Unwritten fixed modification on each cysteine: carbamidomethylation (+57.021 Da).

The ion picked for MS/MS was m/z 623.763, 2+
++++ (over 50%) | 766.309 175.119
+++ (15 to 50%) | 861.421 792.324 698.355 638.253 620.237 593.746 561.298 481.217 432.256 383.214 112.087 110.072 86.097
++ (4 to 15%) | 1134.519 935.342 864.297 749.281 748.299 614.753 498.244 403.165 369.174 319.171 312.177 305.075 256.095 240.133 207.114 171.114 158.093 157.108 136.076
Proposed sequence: no reliable match
Precursor neutral mass: 1245.511 Da

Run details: Digestion enzyme: trypsin. The peptide ions were fragmented by HCD.